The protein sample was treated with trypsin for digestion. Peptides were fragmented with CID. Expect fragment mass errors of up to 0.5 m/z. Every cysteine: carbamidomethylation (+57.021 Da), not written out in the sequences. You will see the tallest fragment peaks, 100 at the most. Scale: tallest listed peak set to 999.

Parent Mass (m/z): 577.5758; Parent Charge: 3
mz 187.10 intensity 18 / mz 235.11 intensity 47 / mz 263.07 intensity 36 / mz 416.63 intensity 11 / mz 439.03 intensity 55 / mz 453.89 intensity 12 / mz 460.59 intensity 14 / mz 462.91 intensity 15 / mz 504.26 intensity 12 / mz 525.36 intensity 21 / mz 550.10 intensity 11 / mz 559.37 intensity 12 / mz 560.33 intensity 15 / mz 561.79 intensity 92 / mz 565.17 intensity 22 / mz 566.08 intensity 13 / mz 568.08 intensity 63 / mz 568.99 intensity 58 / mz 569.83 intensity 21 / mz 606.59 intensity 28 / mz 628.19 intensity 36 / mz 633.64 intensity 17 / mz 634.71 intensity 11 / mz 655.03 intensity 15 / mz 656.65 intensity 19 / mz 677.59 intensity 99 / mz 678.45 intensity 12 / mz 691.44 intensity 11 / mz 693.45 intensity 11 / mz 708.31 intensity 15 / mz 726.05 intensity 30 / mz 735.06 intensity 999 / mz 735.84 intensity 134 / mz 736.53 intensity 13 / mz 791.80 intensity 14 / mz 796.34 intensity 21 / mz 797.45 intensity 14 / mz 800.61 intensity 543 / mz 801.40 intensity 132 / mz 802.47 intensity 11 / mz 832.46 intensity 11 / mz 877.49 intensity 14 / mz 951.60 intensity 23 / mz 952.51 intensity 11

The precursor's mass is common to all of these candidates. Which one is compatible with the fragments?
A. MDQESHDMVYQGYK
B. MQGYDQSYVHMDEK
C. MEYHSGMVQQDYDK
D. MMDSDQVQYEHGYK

MMDSDQVQYEHGYK, choice D.

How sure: confident
Peak identities:
a2 235.11
b2 263.07
y11^2+ 677.59
y12-18^2+ 726.05
y12^2+ 735.06
y6 796.34
y13^2+ 800.61